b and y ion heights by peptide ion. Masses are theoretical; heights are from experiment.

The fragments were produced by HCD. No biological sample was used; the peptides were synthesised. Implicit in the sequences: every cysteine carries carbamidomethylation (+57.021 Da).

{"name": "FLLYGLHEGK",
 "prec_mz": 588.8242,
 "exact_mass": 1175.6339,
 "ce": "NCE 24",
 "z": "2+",
 "ms2": [[147.113,7,"y1"],[204.134,11,"y2"],[261.160,89,"b2"],[333.177,7,"y3"],[374.244,27,"b3"],[458.748,45,"y8^2"],[470.236,6,"y4"],[515.290,12,"y9^2"],[537.307,5,"b4"],[640.341,35,"y6"],[803.405,71,"y7"],[844.472,5,"b7"],[916.489,100,"y8"],[973.514,7,"b8"]]}

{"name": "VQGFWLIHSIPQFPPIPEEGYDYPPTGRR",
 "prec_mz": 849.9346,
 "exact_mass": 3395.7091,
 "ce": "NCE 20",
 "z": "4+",
 "ms2": [[228.134,38,"b2"],[285.156,7,"b3"],[423.733,10,"y7^2"],[432.224,5,"b4"],[534.785,9,"b9^2"],[591.327,13,"b10^2"],[615.304,77,"y16^3"],[618.303,2,"b5"],[639.853,2,"b11^2"],[655.810,2,"y11^2"],[664.327,5,"y17^3"],[703.883,8,"b12^2"],[731.388,2,"b6"],[739.364,100,"y19^3"],[777.059,2,"y20^3"],[777.417,20,"b13^2"],[825.943,5,"b14^2"],[851.756,6,"y22^3"],[873.926,28,"y15^2"],[889.450,3,"y23^3"],[922.452,95,"y16^2"],[927.145,5,"y24^3"],[981.531,3,"b8"],[989.171,13,"y25^3"],[995.987,22,"y17^2"],[1038.194,4,"y26^3"],[1057.201,73,"y27^3"],[1060.016,5,"y18^2"],[1068.562,5,"b9"],[1099.888,2,"y28^3"],[1108.542,65,"y19^2"],[1124.548,1,"y9"],[1165.084,2,"y20^2"],[1181.647,35,"b10"],[1208.600,3,"y21^2"],[1333.672,1,"y23^2"],[1406.758,3,"b12"],[1553.826,10,"b13"]]}

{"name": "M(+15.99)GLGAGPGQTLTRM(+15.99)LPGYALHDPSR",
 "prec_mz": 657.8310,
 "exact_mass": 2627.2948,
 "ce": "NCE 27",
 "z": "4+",
 "ms2": [[175.119,5,"y1"],[205.064,30,"b2"],[306.148,9,"y5^2"],[318.148,51,"b3"],[359.204,28,"y3"],[362.690,6,"y6^2"],[375.170,7,"b4"],[398.209,3,"y7^2"],[446.207,9,"b5"],[474.231,7,"y4"],[479.741,2,"y8^2"],[503.228,3,"b6"],[556.778,14,"y10^2"],[611.290,14,"y5"],[658.007,33,"y17^3"],[709.365,30,"y19^3"],[724.374,6,"y6"],[728.372,69,"y20^3"],[752.051,25,"y21^3"],[758.884,13,"b15^2"],[764.888,4,"y13^2"],[771.059,100,"y22^3"],[795.411,12,"y7"],[807.411,4,"b16^2"],[808.753,8,"y23^3"],[827.760,9,"y24^3"],[922.478,6,"y16^2"],[1015.496,8,"y9"],[1112.548,11,"y10"]]}

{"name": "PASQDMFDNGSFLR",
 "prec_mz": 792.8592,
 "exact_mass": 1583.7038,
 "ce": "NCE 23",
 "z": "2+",
 "ms2": [[169.097,87,"b2"],[175.119,69,"y1"],[256.129,30,"b3"],[288.203,36,"y2"],[499.215,54,"b5"],[579.325,29,"y5"],[693.368,85,"y6"],[808.395,100,"y7"],[955.463,95,"y8"],[1086.504,34,"y9"],[1201.531,39,"y10"],[1416.621,51,"y12"]]}

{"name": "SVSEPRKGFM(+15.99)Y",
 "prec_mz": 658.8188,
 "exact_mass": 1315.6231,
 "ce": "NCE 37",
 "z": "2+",
 "ms2": [[182.081,16,"y1"],[187.108,100,"b2"],[274.140,27,"b3"],[329.117,11,"y2"],[457.731,13,"y7^2"],[565.769,7,"y9^2"],[656.336,3,"b6"],[661.301,5,"y5"],[784.431,10,"b7"],[841.453,12,"b8"],[914.455,52,"y7"],[988.521,11,"b9"],[1130.530,40,"y9"]]}

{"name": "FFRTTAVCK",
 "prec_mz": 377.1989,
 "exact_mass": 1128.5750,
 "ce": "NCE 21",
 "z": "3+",
 "ms2": [[147.113,6,"y1"],[203.610,1,"y3^2"],[276.650,1,"b4^2"],[307.143,10,"y2"],[406.212,9,"y3"],[418.226,27,"y7^2"],[451.245,3,"b3"],[477.249,10,"y4"],[491.761,100,"y8^2"],[578.297,1,"y5"],[653.341,4,"b5"],[724.378,2,"b6"]]}

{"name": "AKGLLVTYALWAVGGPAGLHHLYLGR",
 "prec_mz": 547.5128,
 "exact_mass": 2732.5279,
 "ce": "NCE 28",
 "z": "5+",
 "ms2": [[200.139,4,"b2"],[379.719,3,"y6^2"],[411.900,18,"y11^3"],[430.907,6,"y12^3"],[449.914,16,"y13^3"],[459.276,3,"b9^2"],[482.937,7,"y14^3"],[483.329,7,"b5"],[533.301,13,"y9^2"],[568.642,6,"y16^3"],[568.820,10,"y10^2"],[582.397,7,"b6"],[606.337,3,"y17^3"],[617.346,15,"y11^2"],[645.857,17,"y12^2"],[674.368,100,"y13^2"],[683.445,8,"b7"],[723.902,41,"y14^2"],[759.420,37,"y15^2"],[846.508,7,"b8"],[852.460,13,"y16^2"],[895.490,4,"y7"],[917.545,10,"b9"],[1030.630,6,"b10"]]}

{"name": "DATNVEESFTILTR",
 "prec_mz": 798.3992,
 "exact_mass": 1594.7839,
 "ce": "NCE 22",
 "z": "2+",
 "ms2": [[175.119,5,"y1"],[187.071,6,"b2"],[276.167,11,"y2"],[288.119,7,"b3"],[389.251,25,"y3"],[402.162,16,"b4"],[501.230,43,"b5"],[502.335,9,"y4"],[597.822,2,"y10^2"],[603.382,13,"y5"],[630.273,8,"b6"],[654.843,5,"y11^2"],[705.367,15,"y12^2"],[750.451,13,"y6"],[759.316,6,"b7"],[837.483,25,"y7"],[846.348,4,"b8"],[966.525,32,"y8"],[993.416,1,"b9"],[1094.464,4,"b10"],[1095.568,100,"y9"],[1194.636,21,"y10"],[1207.548,2,"b11"],[1308.679,10,"y11"],[1320.632,2,"b12"],[1409.727,1,"y12"],[1421.679,1,"b13"]]}

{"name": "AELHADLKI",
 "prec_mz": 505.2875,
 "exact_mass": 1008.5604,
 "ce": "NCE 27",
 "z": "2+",
 "ms2": [[132.102,25,"y1"],[201.087,28,"b2"],[260.197,26,"y2"],[314.171,5,"b3"],[348.706,22,"y6^2"],[373.281,34,"y3"],[405.248,33,"y7^2"],[439.740,20,"b8^2"],[451.230,22,"b4"],[469.769,7,"y8^2"],[488.308,4,"y4"],[522.267,9,"b5"],[559.345,16,"y5"],[637.294,100,"b6"],[696.404,29,"y6"],[750.378,79,"b7"],[809.488,16,"y7"],[878.473,21,"b8"]]}